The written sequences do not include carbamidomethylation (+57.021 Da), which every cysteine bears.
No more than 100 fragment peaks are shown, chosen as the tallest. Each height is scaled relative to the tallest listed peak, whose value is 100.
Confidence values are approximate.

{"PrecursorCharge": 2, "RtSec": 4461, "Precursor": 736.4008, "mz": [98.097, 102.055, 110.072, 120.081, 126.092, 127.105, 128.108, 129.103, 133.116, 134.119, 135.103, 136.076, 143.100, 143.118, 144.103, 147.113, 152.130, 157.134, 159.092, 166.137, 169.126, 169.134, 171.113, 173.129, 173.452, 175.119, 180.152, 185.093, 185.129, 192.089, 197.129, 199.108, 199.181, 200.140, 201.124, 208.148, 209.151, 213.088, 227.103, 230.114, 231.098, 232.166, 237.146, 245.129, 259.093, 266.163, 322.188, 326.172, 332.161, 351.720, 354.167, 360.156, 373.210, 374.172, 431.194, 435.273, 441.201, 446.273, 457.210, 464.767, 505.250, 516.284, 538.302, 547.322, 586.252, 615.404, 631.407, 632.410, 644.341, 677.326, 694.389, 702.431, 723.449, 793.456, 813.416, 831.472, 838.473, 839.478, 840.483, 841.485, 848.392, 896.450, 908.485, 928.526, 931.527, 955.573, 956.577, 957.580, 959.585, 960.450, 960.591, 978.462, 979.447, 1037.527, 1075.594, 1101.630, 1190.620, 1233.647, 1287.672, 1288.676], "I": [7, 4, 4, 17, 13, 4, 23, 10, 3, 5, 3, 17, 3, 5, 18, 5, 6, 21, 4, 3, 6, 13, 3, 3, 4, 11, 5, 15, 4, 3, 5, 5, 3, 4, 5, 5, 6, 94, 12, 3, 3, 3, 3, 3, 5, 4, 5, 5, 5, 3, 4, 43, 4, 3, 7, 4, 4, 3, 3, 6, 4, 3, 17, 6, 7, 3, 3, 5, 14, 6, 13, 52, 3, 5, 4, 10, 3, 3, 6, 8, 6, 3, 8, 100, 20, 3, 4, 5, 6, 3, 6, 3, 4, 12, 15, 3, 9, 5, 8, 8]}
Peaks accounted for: [(175.12, "y1 +R"), (322.19, "y2 +F"), (435.27, "y3 +I"), (702.43, "y6 +PGI"), (351.72, "y6^2+"), (831.47, "y7 +E"), (928.53, "y8 +P"), (464.77, "y8^2+"), (1075.59, "y9 +F"), (538.30, "y9^2+"), (1190.62, "y10 +D"), (1287.67, "y11 +P"), (644.34, "y11^2+"), (185.13, "b2 +AI"), (1037.53, "b10"), (157.13, "a2"), (326.17, "int(IPD)"), (360.16, "int(PDF)"), (374.17, "int(FPE)"), (457.21, "int(PDFP)"), (586.25, "int(PDFPE)"), (102.06, "E immonium"), (120.08, "F immonium"), (1288.68, "y11 iso1")]
Likeliest peptide: AIPDFPEPGIIFR
Match probability: 99%
PTMs: none | Chemical formula: C71H106N16O18 | Theoretical neutral mass: 1470.7871 Da | Intensity explained: 42% | Bond coverage: 9 of 12 | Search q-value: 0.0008 | Precursor neutral mass: 1470.787 Da | Residues the ladder does not order: A1-I2, P8-I10

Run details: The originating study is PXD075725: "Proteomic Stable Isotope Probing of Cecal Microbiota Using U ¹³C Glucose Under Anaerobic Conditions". The proteins underwent trypsin digestion. Mass spectrometer: Orbitrap Fusion Lumos. Fragmentation method: HCD.